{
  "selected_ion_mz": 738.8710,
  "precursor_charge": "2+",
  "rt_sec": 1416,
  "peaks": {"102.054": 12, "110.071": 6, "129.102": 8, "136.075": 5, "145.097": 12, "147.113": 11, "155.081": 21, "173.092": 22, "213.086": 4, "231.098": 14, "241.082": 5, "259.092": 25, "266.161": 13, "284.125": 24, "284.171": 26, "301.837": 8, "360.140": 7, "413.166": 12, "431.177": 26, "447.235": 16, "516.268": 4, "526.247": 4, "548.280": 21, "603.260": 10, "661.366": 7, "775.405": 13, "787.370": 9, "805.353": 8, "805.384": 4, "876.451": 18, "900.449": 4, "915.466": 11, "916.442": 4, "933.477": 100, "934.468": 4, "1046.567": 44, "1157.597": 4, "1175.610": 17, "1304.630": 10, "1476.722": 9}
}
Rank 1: ATEELGTNITYHK - 0.99
Modified residues: none
Precursor mass error: +1.2 ppm
Explained intensity: 90%
Source protein: Uncharacterized protein (SMACR_04992, A0A8S8ZZE8)
Observed mass: 1475.727 Da
Interpreted peaks:
102.054,immonium E
110.071,immonium H
129.102,y1-H2O
136.075,immonium Y
145.097,a2
147.113,y1
155.081,b2-H2O
173.092,b2
213.086,internal TE-H2O
231.098,internal TE
241.082,internal EE-H2O
259.092,internal EE
266.161,y2-H2O
284.125,b3-H2O
284.171,y2
360.140,internal TEE
413.166,b4-H2O
431.177,b4
447.235,y3
526.247,b5-H2O
548.280,y4
661.366,y5
775.405,y6
876.451,y7
915.466,y8-H2O
916.442,y8-NH3
933.477,y8
1046.567,y9
1157.597,y10-H2O
1175.610,y10
1476.722,precursor

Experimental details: Sample: Sordaria macrospora. Conditions of this sample: strain: R19027 (wild type); genotype: wild type; genome: PRJNA391581; material: mycelium; time: 7 days; medium: BMM liquid medium; method: trypsin digestion, pH 8. Proteolysis: trypsin.